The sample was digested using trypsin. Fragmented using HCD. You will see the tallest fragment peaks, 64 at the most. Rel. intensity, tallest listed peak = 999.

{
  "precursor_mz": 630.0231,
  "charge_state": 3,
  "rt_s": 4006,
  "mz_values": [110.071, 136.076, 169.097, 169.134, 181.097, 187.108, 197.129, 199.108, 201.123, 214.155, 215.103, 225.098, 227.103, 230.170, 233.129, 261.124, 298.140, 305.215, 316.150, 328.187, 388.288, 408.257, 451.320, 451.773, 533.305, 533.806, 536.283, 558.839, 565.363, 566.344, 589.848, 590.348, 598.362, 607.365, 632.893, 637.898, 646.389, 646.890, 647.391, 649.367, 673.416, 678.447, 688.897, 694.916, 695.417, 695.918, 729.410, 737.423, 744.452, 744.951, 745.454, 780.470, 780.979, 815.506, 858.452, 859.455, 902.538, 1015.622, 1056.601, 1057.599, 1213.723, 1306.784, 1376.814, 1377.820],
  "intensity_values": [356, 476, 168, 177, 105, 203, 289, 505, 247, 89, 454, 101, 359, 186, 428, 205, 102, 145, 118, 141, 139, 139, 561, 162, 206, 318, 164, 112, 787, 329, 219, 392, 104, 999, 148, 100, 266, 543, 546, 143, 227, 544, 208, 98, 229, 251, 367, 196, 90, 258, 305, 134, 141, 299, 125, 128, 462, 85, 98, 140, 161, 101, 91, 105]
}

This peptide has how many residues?
14 residues.

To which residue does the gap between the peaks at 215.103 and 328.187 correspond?
gap=113.084; residue=leucine or isoleucine (L/I); residue mass=113.084

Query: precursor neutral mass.
1887.047 Da, the result of (m/z minus 1.00728) times 3.

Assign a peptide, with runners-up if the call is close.
VDLSPYPTISHINK[TMTpro]
Assignment confidence: almost certain

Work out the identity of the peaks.
- 451.320: y1
- 565.363: y2
- 678.447: y3
- 815.506: y4
- 408.257: y4^2
- 902.538: y5
- 451.773: y5^2
- 1015.622: y6
- 558.839: y7^2
- 1213.723: y8
- 607.365: y8^2
- 688.897: y9^2
- 737.423: y10^2
- 215.103: b2
- 328.187: b3
- 598.362: y8-H2O^2
- 187.108: a2
- 181.097: PT-H2O internal
- 199.108: PT internal
- 201.123: LS internal
- 225.098: SH internal
- 233.129: PY-CO internal
- 261.124: PY internal
- 298.140: DLS-H2O internal
- 316.150: DLS internal
- 536.283: PTISH internal
- 649.367: PTISHI internal
- 110.071: imm(H)
- 136.076: imm(Y)
- 305.215: intact tag